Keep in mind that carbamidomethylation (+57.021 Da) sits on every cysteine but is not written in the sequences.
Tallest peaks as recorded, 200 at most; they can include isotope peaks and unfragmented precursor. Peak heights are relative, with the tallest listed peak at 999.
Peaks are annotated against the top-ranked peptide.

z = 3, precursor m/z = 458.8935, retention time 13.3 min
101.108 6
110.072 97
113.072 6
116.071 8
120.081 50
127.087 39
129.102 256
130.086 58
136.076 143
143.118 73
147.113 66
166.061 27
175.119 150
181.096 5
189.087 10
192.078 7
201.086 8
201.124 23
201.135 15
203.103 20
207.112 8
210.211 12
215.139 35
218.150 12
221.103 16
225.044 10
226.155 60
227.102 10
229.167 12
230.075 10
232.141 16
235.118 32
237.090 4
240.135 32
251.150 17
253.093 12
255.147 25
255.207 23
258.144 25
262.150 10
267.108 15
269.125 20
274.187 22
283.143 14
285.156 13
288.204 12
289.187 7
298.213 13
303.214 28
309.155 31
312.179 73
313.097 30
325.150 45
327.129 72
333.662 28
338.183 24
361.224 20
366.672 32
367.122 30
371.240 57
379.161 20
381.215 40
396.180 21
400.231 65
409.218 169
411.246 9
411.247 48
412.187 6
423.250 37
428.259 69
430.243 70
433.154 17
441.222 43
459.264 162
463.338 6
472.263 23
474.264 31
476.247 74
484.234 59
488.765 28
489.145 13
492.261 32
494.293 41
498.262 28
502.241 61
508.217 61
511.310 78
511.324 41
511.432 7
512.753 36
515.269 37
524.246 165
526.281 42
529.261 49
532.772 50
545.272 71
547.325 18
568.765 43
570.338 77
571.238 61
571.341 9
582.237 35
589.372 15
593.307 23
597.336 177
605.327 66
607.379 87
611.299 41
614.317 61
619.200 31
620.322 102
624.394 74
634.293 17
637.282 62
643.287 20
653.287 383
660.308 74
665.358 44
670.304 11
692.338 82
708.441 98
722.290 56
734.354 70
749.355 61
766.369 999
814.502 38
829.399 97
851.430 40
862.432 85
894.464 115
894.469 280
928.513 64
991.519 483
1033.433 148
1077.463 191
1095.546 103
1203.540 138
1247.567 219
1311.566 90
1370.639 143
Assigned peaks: 766.37 y6, 991.52 y8, 653.29 y5, 894.47 y7, 409.22 y3, 524.25 y4, 175.12 y1, 136.08 Y immonium, 327.13 int(PND), 749.36 y6-NH3, 665.36 int(PNDPKL), 851.43 b8, 127.09 a2, 367.12 b4-NH3, 338.18 y2, 269.13 b3, 101.11 K immonium
Top candidate: GPNDPKLEDAYR
Estimated confidence: very high, 99%
Next best: none
Modifications: none
Calculated monoisotopic mass: 1373.6575 Da
Neutral mass: 1373.659 Da
Stretches of unproven order: G1-N3

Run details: The sample was taken from Chlamydomonas reinhardtii. The sample: material: cells, membrane-enriched pellet; treatment: UV-B; time: 16 h; medium: High Salt Medium. Proteolysis was carried out with trypsin. MS instrument: Q Exactive HF.